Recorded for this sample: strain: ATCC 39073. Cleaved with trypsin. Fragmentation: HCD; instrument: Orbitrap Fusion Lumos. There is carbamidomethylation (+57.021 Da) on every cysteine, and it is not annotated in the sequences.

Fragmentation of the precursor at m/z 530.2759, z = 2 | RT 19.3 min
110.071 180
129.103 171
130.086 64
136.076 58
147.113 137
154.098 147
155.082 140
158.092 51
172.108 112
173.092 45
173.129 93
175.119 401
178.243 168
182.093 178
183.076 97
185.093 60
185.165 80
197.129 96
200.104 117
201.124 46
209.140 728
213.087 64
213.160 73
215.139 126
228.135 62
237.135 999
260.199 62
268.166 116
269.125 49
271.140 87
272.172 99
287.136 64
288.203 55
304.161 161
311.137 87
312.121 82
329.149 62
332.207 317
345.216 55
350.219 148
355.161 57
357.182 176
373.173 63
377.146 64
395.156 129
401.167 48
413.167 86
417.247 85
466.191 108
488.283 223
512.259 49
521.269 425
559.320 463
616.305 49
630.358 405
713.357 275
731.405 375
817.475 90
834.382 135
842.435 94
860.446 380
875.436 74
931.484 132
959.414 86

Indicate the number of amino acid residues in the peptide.
Residues: 10.

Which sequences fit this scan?
QAETAAALER (very high)

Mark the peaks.
ion	m/z
y1	175.119
y2	304.161
y3	417.247
y4	488.283
y5	559.320
y6	630.358
y7	731.405
y8	860.446
y9	931.484
b2	200.104
b3	329.149
y1-NH3	158.092
y2-NH3	287.136
y8-H2O	842.435
b2-H2O	182.093
b2-NH3	183.076
b3-H2O	311.137
b3-NH3	312.121
b4-NH3	413.167
a2	172.108
parent-H2O^2+	521.269
internal TA-H2O	155.082
internal TA	173.092
internal AETA	373.173